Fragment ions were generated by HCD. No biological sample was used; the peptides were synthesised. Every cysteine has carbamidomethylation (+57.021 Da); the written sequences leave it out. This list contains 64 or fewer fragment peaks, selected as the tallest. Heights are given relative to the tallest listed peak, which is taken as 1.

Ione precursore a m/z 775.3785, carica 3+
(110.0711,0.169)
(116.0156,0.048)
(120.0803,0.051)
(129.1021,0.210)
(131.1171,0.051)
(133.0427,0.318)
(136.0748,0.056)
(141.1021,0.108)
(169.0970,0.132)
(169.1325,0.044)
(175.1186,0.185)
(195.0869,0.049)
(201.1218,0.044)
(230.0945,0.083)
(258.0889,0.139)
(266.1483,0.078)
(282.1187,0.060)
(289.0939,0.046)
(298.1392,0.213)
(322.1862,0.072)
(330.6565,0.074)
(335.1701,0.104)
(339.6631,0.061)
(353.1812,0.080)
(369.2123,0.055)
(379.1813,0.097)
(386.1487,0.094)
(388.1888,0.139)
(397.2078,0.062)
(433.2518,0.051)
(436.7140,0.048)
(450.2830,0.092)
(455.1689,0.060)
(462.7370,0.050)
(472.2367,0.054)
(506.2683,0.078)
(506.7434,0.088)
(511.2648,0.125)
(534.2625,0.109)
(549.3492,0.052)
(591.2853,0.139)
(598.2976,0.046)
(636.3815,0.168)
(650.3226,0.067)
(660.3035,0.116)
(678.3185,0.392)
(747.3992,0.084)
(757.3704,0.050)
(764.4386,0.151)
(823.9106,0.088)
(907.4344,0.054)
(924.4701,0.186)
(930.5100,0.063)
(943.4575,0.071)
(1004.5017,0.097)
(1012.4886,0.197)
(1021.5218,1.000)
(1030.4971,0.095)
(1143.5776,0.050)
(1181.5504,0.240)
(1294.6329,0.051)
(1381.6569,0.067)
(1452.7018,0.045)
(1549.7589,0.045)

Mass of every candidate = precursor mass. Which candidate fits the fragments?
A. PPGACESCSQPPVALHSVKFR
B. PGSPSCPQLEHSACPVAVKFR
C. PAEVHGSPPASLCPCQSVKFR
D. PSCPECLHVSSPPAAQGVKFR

C, peptide PAEVHGSPPASLCPCQSVKFR. Matching b and y ions: 5 for A, 4 for B, 29 for C and 4 for D.

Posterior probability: 0.99
Explained peaks:
y1: 175.1186
y2: 322.1862
y3: 450.2830
y4: 549.3492
y5: 636.3815
y6: 764.4386
y7: 924.4701
y7^2: 462.7370
y8: 1021.5218
y8^2: 511.2648
y9: 1181.5504
y10: 1294.6329
y11: 1381.6569
y12: 1452.7018
y13: 1549.7589
y14^2: 823.9106
b2: 169.0970
b3: 298.1392
b4: 397.2078
b5: 534.2625
b6: 591.2853
b7: 678.3185
b7^2: 339.6631
b8^2: 388.1888
b9^2: 436.7140
b10: 943.4575
b10^2: 472.2367
b11: 1030.4971
b12: 1143.5776
y3-NH3: 433.2518
y7-NH3: 907.4344
y8-NH3: 1004.5017
b7-H2O: 660.3035
b7-H2O^2: 330.6565
b8-H2O^2: 379.1813
b11-H2O: 1012.4886
b11-H2O^2: 506.7434
a2: 141.1021
a4: 369.2123
a5: 506.2683
a7: 650.3226
HG internal: 195.0869
SL internal: 201.1218
CP-CO internal: 230.0945
CP internal: 258.0889
PPA internal: 266.1483
HGS internal: 282.1187
CQ internal: 289.0939
SPPA internal: 353.1812
PCQ internal: 386.1487
immonium H: 110.0711
immonium F: 120.0803
immonium C(cam): 133.0427